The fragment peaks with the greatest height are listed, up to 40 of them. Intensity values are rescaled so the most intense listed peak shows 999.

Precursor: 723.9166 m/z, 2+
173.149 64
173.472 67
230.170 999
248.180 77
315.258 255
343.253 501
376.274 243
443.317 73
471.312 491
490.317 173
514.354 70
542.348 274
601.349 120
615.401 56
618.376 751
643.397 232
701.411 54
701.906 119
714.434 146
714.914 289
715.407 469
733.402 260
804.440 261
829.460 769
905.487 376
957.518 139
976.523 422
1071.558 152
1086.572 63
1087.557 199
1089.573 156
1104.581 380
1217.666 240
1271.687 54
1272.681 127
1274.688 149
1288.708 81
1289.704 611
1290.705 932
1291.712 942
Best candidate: [TMT6plex]-LQATADQNK[TMT6plex]
P(correct): 0.99
Other candidates: none found
Chemical formula: C56[13C]8H109N15[15N]2O20
Calculated monoisotopic mass: 1445.8244 Da
Bonds covered: 8 of 8
Protein's organism: Chaetomium thermophilum
Order not fixed by the main ion series: none
Annotation: 230.170 -> intact tag | 829.460 -> b6 | 618.376 -> y3 | 343.253 -> b1 | 471.312 -> b2 | 715.407 -> precursor-NH3 2+ | 976.523 -> y7 | 1104.581 -> y8 | 905.487 -> y6 | 714.914 -> precursor-H2O 2+ | 542.348 -> b3 | 804.440 -> y5 | 733.402 -> y4 | 315.258 -> a1 | 376.274 -> y1 | 643.397 -> b4 | 1087.557 -> y8-NH3 | 490.317 -> y2 | 1071.558 -> b8 | 714.434 -> b5 | 957.518 -> b7 | 601.349 -> y3-NH3 | 443.317 -> a2 | 514.354 -> a3 | 1086.572 -> y8-H2O | 615.401 -> a4

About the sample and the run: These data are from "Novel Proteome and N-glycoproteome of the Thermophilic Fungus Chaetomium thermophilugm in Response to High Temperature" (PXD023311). Material from Thermochaetoides thermophila was analysed. Conditions of this sample: strain: CGMCC 3.17990; material: mycelium; medium: CCM medium; time: 3 days growth; temperature: 30, 50 and 55 °C mixed in one TMT set; fraction: 1. Digestion: trypsin. Note that the data were acquired on Q Exactive Plus with HCD fragmentation.